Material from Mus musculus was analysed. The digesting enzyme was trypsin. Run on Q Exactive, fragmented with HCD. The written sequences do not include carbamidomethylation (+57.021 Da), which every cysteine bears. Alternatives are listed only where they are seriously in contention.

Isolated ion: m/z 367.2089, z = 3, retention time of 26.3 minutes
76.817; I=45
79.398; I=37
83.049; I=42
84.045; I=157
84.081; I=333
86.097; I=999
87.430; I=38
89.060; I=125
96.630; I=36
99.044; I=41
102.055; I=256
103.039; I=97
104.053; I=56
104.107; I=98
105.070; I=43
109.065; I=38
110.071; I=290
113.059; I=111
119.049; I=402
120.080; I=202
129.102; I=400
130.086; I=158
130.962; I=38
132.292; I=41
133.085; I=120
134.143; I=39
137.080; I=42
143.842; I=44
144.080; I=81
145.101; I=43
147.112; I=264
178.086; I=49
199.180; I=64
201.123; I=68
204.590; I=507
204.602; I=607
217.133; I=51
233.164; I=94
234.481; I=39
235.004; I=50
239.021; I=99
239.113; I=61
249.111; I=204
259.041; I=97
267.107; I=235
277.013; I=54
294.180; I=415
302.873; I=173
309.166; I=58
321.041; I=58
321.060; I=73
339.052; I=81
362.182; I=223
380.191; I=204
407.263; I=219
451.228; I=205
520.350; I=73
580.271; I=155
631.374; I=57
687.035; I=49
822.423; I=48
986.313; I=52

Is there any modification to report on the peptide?
No.

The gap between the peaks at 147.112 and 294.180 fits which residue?
That is a gap of 147.068, so it matches phenylalanine (F) (residue mass 147.068).

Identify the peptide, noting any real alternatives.
1. HELAEIIFK, 99%

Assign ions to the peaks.
E-H2O immonium (84.045), K-NH3 immonium (84.081), L/I immonium (86.097), E immonium (102.055), H immonium (110.071), F immonium (120.080), y_1-H2O (129.102), y_1-NH3 (130.086), y_1 (147.112), a_2 (239.113), b_2 (267.107), y_2 (294.180), b_3-H2O (362.182), b_3 (380.191), y_3 (407.263), b_4 (451.228), y_4 (520.350), b_5 (580.271), y_5-H2O (631.374)

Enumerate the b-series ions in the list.
b2, b3, b4 and b5.

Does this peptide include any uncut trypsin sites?
None were missed.